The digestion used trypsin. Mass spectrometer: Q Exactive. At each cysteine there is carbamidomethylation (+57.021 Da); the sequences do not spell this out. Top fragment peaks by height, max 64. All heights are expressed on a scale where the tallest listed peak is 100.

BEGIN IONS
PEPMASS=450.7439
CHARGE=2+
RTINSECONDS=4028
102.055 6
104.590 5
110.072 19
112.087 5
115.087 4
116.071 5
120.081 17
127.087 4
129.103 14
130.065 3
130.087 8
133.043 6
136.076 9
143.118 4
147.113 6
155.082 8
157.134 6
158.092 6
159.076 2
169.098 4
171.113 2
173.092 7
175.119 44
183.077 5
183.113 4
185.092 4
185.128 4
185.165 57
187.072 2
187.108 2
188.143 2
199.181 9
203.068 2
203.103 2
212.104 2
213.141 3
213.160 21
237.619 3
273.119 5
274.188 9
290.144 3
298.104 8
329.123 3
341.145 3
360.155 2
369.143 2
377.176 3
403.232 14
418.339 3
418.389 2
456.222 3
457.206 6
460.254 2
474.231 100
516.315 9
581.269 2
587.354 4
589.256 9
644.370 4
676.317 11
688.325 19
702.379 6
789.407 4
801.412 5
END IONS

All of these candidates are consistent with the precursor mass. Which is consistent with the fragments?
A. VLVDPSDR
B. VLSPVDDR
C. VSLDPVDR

A
Number of matched b and y ions: 9 for A, 5 for B and 4 for C.

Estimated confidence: 0.99
Peak assignments: 175.119 [y(1)] | 290.144 [y(2)] | 377.176 [y(3)] | 474.231 [y(4)] | 237.619 [y(4)(2+)] | 589.256 [y(5)] | 688.325 [y(6)] | 801.412 [y(7)] | 213.160 [b(2)] | 158.092 [y(1)-17] | 273.119 [y(2)-17] | 360.155 [y(3)-17] | 456.222 [y(4)-18] | 457.206 [y(4)-17] | 185.165 [a(2)] | 185.092 [int. PS] | 203.068 [int. SD] | 112.087 [R-17 immonium]